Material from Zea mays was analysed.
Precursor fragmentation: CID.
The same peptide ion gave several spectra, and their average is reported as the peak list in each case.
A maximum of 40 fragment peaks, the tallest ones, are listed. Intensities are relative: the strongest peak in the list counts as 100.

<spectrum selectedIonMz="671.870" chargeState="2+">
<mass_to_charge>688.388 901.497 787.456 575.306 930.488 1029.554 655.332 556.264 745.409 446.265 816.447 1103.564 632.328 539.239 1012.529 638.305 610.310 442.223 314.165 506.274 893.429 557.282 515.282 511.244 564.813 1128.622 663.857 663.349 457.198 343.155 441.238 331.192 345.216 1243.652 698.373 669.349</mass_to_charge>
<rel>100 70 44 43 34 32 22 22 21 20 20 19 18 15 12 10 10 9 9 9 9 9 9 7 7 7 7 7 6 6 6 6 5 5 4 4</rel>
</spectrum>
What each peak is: 345.216 is y3 +LGR; 446.265 is y4 +T; 575.306 is y5 +E; 688.388 is y6 +L; 787.456 is y7 +V; 901.497 is y8 +N; 1029.554 is y9 +Q; 515.282 is y9^2+; 1128.622 is y10 +V; 564.813 is y10^2+; 1243.652 is y11 +D; 314.165 is b3 +VDV; 442.223 is b4 +Q; 556.264 is b5 +N; 655.332 is b6 +V; 1012.529 is y9-17; 506.274 is y9-18^2+; 539.239 is b5-17; 638.305 is b6-17; 663.349 is p-17^2+; 343.155 is int. DVQ; 441.238 is int. VQNV; 457.198 is int. DVQN; 663.857 is p-17^2+ iso1
Best match: VDVQNVLETLGR
Probability: 0.99
Modified residues: none; Calculated mass: 1341.7252 Da; Order taken from the database: L10-R12